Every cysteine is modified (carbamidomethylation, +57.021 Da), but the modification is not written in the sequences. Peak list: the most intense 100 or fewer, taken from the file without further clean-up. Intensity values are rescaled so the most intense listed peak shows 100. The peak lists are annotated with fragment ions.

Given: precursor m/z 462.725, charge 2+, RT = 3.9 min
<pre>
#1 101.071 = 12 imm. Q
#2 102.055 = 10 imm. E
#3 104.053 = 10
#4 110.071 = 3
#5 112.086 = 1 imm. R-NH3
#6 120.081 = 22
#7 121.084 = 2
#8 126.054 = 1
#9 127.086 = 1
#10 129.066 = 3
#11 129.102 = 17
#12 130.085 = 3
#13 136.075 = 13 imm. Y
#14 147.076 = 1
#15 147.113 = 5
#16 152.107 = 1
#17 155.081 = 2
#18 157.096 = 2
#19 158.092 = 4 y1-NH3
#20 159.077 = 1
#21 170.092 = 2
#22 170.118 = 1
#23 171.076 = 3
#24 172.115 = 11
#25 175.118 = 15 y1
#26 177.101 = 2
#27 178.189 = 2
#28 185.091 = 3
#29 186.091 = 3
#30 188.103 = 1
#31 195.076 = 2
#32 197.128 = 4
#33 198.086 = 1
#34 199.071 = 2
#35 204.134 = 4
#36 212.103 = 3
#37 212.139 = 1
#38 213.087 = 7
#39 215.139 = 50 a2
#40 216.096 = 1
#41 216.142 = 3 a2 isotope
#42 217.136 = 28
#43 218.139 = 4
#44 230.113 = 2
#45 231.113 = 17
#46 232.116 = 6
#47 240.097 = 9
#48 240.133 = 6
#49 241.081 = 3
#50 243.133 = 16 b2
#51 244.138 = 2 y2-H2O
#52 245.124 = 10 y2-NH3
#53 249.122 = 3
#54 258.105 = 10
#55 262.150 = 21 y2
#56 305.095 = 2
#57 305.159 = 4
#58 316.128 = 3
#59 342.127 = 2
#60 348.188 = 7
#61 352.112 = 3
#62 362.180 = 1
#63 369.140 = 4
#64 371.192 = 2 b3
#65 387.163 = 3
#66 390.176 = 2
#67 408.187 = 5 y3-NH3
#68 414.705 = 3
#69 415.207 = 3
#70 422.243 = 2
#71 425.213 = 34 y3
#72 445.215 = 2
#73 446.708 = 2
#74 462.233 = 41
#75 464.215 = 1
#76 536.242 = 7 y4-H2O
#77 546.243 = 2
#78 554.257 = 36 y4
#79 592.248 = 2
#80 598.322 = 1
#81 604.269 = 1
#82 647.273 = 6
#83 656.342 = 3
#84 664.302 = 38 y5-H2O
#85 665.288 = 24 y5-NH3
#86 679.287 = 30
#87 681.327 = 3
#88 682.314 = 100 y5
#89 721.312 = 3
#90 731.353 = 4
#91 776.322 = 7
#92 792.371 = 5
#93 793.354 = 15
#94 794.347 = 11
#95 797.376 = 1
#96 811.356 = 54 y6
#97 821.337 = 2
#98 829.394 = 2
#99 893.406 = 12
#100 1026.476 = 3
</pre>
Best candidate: LEQEYSR
Confidence in the match: weak, 60%
Also possible: IEQEYSR (very weak, 35%)

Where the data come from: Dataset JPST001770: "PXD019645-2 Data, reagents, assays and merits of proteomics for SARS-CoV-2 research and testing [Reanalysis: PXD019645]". Protease for the digest: trypsin. Acquired on Orbitrap Fusion Lumos.